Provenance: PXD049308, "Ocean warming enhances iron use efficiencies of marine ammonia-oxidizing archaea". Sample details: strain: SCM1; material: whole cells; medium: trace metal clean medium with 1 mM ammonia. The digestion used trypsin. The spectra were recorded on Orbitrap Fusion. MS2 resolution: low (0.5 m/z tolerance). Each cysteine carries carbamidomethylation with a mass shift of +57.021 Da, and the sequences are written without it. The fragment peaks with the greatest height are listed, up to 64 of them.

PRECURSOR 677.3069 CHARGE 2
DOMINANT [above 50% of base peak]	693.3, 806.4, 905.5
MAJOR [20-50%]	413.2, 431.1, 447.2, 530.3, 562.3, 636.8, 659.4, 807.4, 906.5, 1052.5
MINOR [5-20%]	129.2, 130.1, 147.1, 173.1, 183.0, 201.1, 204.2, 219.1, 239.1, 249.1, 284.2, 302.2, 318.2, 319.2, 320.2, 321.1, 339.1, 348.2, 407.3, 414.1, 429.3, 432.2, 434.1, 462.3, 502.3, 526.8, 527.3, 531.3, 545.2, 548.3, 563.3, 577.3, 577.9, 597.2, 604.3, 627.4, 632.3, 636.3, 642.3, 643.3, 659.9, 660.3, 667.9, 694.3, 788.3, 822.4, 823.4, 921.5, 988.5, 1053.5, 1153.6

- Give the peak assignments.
  147.1 = y1; 204.2 = y2; 318.2 = y3; 447.2 = y4; 562.3 = y5; 693.3 = y6; 806.4 = y7; 905.5 = y8; 1052.5 = y9; 526.8 = y9++; 1153.6 = y10; 577.3 = y10++; 201.1 = b2; 302.2 = b3; 548.3 = b5; 129.2 = y1-H2O; 183.0 = b2-H2O; 284.2 = b3-H2O; 431.1 = b4-H2O; 530.3 = b5-H2O; 643.3 = b6-H2O; 173.1 = a2; 432.2 = b4-H2O isotope; 531.3 = b5-H2O isotope; 563.3 = y5 isotope; 694.3 = y6 isotope; 807.4 = y7 isotope; 906.5 = y8 isotope; 1053.5 = y9 isotope

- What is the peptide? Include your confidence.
  EATM(ox)VLMDENGK [very high, 99%]

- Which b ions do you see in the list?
  b2, b3 and b5.

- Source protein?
  Exosome complex component Rrp41 (rrp41, A9A5C9), residues 5 to 16.

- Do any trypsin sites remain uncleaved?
  Zero missed sites.